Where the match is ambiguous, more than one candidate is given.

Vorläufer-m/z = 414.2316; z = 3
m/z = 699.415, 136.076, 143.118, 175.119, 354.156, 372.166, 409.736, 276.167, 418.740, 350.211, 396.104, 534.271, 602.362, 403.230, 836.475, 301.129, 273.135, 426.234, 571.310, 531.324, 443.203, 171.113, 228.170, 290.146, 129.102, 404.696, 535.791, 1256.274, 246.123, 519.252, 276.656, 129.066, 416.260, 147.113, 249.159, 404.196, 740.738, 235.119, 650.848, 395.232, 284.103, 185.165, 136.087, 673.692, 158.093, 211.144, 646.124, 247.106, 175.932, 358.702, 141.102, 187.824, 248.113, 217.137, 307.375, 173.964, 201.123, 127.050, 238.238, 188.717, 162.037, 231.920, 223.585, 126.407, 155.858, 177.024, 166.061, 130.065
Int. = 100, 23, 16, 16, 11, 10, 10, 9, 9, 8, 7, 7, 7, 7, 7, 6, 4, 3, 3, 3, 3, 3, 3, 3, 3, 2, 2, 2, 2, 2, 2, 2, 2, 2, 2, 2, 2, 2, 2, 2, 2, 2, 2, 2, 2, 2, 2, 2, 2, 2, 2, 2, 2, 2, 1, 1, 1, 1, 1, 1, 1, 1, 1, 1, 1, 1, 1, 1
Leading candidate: VAAYHPASGLVR
How sure: 0.99
Mods: none; Chemical formula: C56H89N17O15; Theoretical neutral mass: 1239.6724 Da; Precursor error: +0.5 ppm; Protein match: phosphoenolpyruvate--protein phosphotransferase (THSYN_16765, A0A2K8UBK4); Order not fixed by the main ion series: A3-Y4, S8-V11
Annotation:
* 136.076 = Imm-Y
* 143.118 = a2
* 158.093 = y1-17
* 171.113 = b2
* 175.119 = y1
* 235.119 = internal-HP
* 273.135 = internal-YH-28
* 301.129 = internal-YH
* 350.211 = y7^2
* 372.166 = internal-AYH
* 409.736 = y8-18^2
* 418.740 = y8^2
* 426.234 = internal-PASGL
* 443.203 = internal-AAYH
* 531.324 = y5
* 535.791 = y10^2
* 571.310 = y11^2
* 602.362 = y6
* 699.415 = y7
* 836.475 = y8

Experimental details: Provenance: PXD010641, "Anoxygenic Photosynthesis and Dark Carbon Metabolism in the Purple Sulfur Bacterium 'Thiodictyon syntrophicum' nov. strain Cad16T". Origin (species): Candidatus Thiodictyon syntrophicum str. Cad16. Sample conditions: strain: Cad16T; genome: GCA_002813775.1; material: cells from in situ dialysis bag culture; medium: autotrophic Pfennig's medium II; setting: Lake Cadagno chemocline, in situ. Proteins were cut into peptides with trypsin. The instrument in this experiment was Q Exactive; ions were fragmented by HCD.